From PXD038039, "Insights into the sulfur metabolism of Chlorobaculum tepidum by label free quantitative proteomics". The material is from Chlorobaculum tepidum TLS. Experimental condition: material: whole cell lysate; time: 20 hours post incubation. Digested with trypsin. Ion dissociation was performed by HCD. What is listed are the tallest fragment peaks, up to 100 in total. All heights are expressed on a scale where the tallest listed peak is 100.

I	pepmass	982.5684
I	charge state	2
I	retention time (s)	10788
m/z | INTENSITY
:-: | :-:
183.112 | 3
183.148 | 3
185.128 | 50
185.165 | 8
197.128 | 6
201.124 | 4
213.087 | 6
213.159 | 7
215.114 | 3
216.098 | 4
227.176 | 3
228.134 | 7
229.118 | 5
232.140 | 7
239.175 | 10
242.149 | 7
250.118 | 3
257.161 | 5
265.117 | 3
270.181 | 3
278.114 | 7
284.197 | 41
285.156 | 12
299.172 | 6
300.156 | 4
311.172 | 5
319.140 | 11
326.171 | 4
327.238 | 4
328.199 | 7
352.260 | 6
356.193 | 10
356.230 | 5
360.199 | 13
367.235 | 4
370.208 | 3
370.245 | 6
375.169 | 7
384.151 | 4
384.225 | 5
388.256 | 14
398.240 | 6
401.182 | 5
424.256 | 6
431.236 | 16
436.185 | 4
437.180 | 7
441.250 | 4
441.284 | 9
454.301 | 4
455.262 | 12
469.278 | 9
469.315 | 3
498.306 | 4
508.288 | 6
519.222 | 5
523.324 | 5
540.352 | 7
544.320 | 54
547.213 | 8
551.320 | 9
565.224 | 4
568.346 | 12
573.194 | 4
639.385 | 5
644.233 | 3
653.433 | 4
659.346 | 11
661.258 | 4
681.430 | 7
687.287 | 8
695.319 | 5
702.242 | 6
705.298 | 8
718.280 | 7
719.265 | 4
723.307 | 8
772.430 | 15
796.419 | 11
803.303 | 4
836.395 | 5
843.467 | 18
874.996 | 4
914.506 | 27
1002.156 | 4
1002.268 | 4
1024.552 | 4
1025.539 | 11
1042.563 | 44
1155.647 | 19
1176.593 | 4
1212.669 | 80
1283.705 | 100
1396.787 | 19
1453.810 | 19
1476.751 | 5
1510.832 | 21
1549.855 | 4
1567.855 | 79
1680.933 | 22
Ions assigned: y2 = 232.140 | y4 = 360.199 | y5 = 431.236 | y6 = 544.320 | y7 = 659.346 | y8 = 772.430 | y9 = 843.467 | y10 = 914.506 | y11 = 1042.563 | y12 = 1155.647 | y13 = 1212.669 | y14 = 1283.705 | y15 = 1396.787 | y16 = 1453.810 | y17 = 1510.832 | y18 = 1567.855 | y19 = 1680.933 | b2 = 185.128 | b3 = 284.197 | b5 = 454.301 | b7 = 568.346 | b8 = 681.430 | y2-NH3 = 215.114 | y11-H2O = 1024.552 | y11-NH3 = 1025.539 | y18-H2O = 1549.855 | a7 = 540.352 | a8 = 653.433 | int. LV-CO = 185.165 | int. LD-CO = 201.124 | int. LV = 213.159 | int. IGG = 228.134 | int. LD = 229.118 | int. IQ = 242.149 | int. VIG = 270.181 | int. IGGG = 285.156 | int. GIQ = 299.172 | int. ALD = 300.156 | int. AGIQ = 370.208 | int. IQAA = 384.225
Suggested sequence: ALVIGGGIAGIQAALDIAGAGR
Chance of being right: 99%
Next best: none close
Modifications: none
Precursor error: +0.4 ppm
Matched intensity: 69%
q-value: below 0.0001
Protein match: Heterodisulfide reductase, subunit A (hdrA-2, Q8KD11)
Location: 154-175
Species: Chlorobaculum tepidum
Measured neutral mass: 1963.122 Da